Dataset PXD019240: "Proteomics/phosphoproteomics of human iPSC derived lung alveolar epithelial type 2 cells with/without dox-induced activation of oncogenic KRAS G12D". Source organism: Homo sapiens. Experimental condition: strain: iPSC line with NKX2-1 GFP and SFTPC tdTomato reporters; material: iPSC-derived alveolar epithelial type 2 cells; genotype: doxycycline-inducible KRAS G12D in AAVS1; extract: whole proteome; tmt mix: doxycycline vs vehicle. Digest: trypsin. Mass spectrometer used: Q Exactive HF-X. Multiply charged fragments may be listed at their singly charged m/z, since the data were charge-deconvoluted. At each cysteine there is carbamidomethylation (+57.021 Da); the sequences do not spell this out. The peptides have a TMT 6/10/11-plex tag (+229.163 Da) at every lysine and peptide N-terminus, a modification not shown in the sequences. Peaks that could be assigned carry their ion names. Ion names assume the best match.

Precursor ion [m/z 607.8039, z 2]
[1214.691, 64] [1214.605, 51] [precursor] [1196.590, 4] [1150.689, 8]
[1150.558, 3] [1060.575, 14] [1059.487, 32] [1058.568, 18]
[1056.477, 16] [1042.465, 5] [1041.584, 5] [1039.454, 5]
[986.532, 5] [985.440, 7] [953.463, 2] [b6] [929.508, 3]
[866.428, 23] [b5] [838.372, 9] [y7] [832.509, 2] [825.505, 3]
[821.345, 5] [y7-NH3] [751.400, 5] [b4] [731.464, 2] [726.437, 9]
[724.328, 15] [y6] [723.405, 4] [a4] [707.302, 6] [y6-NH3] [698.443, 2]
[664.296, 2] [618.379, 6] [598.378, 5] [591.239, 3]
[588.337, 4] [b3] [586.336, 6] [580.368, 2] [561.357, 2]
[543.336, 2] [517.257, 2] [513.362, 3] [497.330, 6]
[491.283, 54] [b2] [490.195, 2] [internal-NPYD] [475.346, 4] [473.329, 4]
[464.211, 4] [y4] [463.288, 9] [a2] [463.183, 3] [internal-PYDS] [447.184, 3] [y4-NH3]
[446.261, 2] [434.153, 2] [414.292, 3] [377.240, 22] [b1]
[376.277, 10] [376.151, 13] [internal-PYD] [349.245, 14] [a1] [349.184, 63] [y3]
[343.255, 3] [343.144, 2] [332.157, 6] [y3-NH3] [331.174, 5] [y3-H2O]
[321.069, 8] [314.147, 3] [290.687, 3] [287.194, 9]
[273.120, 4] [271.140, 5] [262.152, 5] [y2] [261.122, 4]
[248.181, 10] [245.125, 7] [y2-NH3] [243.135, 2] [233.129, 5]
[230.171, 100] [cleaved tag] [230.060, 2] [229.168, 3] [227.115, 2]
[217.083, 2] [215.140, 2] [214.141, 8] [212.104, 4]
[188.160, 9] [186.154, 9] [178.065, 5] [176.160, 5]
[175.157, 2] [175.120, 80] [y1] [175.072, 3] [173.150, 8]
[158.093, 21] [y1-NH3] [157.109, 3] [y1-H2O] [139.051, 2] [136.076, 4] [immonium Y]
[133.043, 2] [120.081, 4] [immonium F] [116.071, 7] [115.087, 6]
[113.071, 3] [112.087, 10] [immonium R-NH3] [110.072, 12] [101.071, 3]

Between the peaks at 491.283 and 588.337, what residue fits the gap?
The distance between the peaks is 97.054, which fits the residue mass of proline (P), 97.053.

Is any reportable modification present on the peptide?
No.

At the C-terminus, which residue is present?
Arginine [R].

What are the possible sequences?
FNPYDSSR
Match probability: 0.99

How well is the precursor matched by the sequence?
The error is +0.2 ppm relative to the theoretical m/z of 607.8038.

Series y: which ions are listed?
y1, y2, y3, y4, y6 and y7.

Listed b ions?
b1, b2, b3, b4, b5 and b6.

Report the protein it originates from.
Msx2-interacting protein (SPEN, Q96T58), residues 1309 to 1316.